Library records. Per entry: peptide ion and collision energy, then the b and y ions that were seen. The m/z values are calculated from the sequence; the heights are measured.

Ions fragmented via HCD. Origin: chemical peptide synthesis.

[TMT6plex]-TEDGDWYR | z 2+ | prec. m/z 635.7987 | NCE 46
175.119,999 [y1]
331.218,180 [b1]
338.182,170 [y2]
460.260,180 [b2]
524.262,709 [y3]
575.287,440 [b3]
632.309,130 [b4]
639.289,20 [y4]
696.310,300 [y5]
747.336,829 [b5]
811.337,50 [y6]
940.380,20 [y7]

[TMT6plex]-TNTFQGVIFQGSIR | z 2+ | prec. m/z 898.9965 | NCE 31
175.119,999 [y1]
331.218,500 [b1]
546.308,500 [b3]
693.377,500 [b4]
821.435,999 [b5]
878.457,500 [b6]
976.557,500 [y9]
977.525,999 [b7]
1090.609,500 [b8]

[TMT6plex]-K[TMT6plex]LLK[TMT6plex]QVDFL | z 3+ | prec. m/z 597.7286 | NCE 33
279.170,500 [y2]
294.218,749 [b1++]
350.760,749 [b2++]
407.302,999 [b3++]
585.931,749 [b4++]
649.960,500 [b5++]
699.494,250 [b6++]
757.008,999 [b7++]
978.582,250 [y6]

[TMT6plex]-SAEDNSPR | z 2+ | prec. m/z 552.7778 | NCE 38
175.119,180 [y1]
272.172,170 [y2]
317.202,130 [b1]
359.204,90 [y3]
388.239,160 [b2]
473.247,999 [y4]
517.282,250 [b3]
588.274,130 [y5]
632.309,819 [b4]
746.352,260 [b5]
788.353,130 [y7]
833.384,240 [b6]

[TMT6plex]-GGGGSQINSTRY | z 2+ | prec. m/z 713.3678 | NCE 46
182.081,40 [y1]
287.192,210 [b1]
338.182,180 [y2]
344.213,140 [b2]
401.235,200 [b3]
439.230,100 [y3]
458.256,539 [b4]
526.262,90 [y4]
545.288,679 [b5]
622.831,20 [b11++]
640.305,60 [y5]
673.347,999 [b6]
753.389,40 [y6]
786.431,110 [b7]
881.448,20 [y7]
900.474,90 [b8]
968.480,10 [y8]
987.506,20 [b9]
1025.501,10 [y9]
1082.522,20 [y10]
1139.544,20 [y11]

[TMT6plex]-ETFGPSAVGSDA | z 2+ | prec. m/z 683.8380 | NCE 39
205.082,440 [y2]
292.114,80 [y3]
349.135,70 [y4]
359.213,230 [b1]
448.204,50 [y5]
460.260,320 [b2]
607.329,539 [b3]
664.350,999 [b4]
761.403,40 [b5]
848.435,519 [b6]
919.472,639 [b7]
1018.541,100 [b8]
1075.562,40 [b9]

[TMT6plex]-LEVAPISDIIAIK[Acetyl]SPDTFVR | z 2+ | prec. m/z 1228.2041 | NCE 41
175.119,150 [y1]
274.187,20 [y2]
343.254,280 [b1]
421.256,40 [y3]
472.297,999 [b2]
522.303,400 [y4]
571.365,400 [b3]
642.402,270 [b4]
734.383,50 [y6]
739.455,20 [b5]
821.415,40 [y7]
852.539,20 [b6]
991.521,30 [y8]
1054.598,80 [b8]
1104.605,20 [y9]
1167.682,20 [b9]
1175.642,30 [y10]
1280.766,10 [b10]
1288.726,20 [y11]
1351.803,10 [b11]
1401.810,60 [y12]
1814.006,20 [y16]